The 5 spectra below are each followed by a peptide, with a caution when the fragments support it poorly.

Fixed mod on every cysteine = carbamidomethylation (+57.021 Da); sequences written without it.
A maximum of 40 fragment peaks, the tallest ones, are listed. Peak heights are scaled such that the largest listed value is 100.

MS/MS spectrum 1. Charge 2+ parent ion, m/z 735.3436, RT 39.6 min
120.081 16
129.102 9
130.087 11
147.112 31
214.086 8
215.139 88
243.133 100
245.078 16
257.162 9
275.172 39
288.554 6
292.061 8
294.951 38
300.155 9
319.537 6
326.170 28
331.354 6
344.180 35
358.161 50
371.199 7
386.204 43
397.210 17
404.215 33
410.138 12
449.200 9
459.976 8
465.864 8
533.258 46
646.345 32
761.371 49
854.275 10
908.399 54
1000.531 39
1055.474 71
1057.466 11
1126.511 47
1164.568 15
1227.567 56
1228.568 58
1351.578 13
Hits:
1. IETAFM[Oxidation]DIEEQK | 0.99
Mods: oxidation on M6 | Precursor error: -2.0 ppm | Share of listed intensity explained: 81% | Bonds covered: 10 of 11 | Protein's organism: Homo sapiens
Peak labels:
243.13,b2
215.14,a2
1055.47,y8
1228.57,y10 isotope
1227.57,y10
908.40,y7
358.16,internal DIE
761.37,y6
1126.51,y9
533.26,y4
386.20,y3-H2O
275.17,y2
344.18,b3
404.22,y3
646.35,y5
147.11,y1
326.17,b3-H2O
397.21,b4-H2O
120.08,imm F
410.14,internal FM[Oxidation]D
130.09,y1-NH3
257.16,y2-H2O
129.10,y1-H2O

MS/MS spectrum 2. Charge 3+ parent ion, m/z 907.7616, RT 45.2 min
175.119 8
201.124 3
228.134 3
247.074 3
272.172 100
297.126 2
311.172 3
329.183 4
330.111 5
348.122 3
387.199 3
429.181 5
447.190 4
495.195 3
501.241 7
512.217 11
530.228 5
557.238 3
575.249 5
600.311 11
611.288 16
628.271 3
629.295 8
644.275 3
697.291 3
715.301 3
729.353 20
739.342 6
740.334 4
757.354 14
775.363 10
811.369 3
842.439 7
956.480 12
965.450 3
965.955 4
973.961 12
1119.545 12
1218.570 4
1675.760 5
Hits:
1. MDTVQSIPNNSTNSLYNLEVNDPR | 0.99
Mods: none | Precursor error: -3.0 ppm | Share of listed intensity explained: 79% | Bonds covered: 14 of 23 | Protein's organism: Homo sapiens
Peak labels:
272.17,y2
729.35,y6
757.35,b7-H2O
1119.55,y9
956.48,y8
973.96,y17++
600.31,y5
775.36,b7
175.12,y1
842.44,y7
501.24,y4
429.18,b4-H2O
575.25,b5
330.11,b3-H2O
965.96,y17-NH3++ isotope
447.19,b4
329.18,internal TVQ
557.24,b5-H2O
348.12,b3
965.45,y17-NH3++
387.20,y3
311.17,internal TVQ-H2O
201.12,internal TV
644.28,b6-H2O
628.27,internal PNNSTN
228.13,internal VQ
247.07,b2

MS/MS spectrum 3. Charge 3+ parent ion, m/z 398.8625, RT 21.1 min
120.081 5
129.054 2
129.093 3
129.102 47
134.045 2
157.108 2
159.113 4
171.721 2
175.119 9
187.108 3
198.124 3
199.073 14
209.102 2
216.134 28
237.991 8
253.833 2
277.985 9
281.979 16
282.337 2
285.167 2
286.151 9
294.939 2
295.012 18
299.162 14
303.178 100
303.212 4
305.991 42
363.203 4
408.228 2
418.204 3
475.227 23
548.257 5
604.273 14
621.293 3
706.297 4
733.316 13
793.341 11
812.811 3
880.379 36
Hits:
1. VSKFEEGDQR | 0.99
Mods: none | Precursor error: -1.7 ppm | Share of listed intensity explained: 55% | Bonds covered: 9 of 9 | Protein's organism: Homo sapiens
Peak labels:
303.18,y2
880.38,y7
216.13,internal SK
475.23,y4
604.27,y5
733.32,y6
286.15,y2-NH3
175.12,y1
120.08,imm F
548.26,y9++
159.11,a2
363.20,internal SKF
418.20,y3
187.11,b2
198.12,internal SK-H2O
285.17,y2-H2O
157.11,y1-H2O

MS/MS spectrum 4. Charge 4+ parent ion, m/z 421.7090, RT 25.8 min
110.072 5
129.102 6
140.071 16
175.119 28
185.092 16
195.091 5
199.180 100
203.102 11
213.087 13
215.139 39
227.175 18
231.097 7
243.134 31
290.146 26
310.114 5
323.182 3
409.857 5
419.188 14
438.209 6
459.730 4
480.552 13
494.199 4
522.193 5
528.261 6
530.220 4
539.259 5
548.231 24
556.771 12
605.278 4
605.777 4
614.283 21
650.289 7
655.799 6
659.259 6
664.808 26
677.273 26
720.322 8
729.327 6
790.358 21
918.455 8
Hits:
1. IIETN[Deamidated]GHKIEEEDR | 0.99
Mods: deamidation on N5 | Precursor error: -2.5 ppm | Share of listed intensity explained: 87% | Bonds covered: 12 of 13 | Protein's organism: Homo sapiens
Peak labels:
199.18,a2
215.14,internal IE-CO
243.13,internal IE
175.12,y1
290.15,y2
664.81,y11++
677.27,y5
548.23,y4
614.28,y10++
790.36,y6
227.18,b2
419.19,y3
213.09,internal ET-H2O
556.77,y9++
203.10,internal ET-CO
918.46,y7
720.32,y12-H2O++
231.10,internal ET
729.33,y12++
655.80,y11-H2O++
438.21,internal N[Deamidated]GHK
528.26,y8++
659.26,y5-H2O
110.07,imm H
310.11,internal N[Deamidated]GH
409.86,y10+++
459.73,y7++
605.78,y10-H2O++ isotope
605.28,y10-H2O++
530.22,y4-H2O
323.18,internal GHK

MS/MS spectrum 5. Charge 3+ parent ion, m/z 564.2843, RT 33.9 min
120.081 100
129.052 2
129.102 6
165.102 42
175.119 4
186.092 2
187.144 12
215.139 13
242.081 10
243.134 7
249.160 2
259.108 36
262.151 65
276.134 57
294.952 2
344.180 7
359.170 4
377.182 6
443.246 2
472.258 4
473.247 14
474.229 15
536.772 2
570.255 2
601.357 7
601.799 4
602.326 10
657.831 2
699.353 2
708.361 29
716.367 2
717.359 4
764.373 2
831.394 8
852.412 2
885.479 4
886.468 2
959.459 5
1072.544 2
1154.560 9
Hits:
1. FQTIELQNDKPN[Deamidated]SR | 0.80
2. FQTIELQN[Deamidated]DKPNSR | 0.15
Localization is not certain.
Protein's organism: Homo sapiens
Peak labels, assuming the first:
120.08,imm F
262.15,y2
276.13,b2
259.11,b2-NH3
708.36,y12++
474.23,y4
215.14,internal TI
187.14,internal TI-CO
602.33,y5
831.39,y7
243.13,internal IE
344.18,internal TIE
377.18,b3
959.46,y8
359.17,b3-H2O
717.36,y6
175.12,y1
472.26,b4-H2O
657.83,b11++
536.77,y9++
1072.54,y9

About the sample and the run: Sampled organism(s): Homo sapiens. Digestion enzyme: trypsin. Ion dissociation was performed by HCD.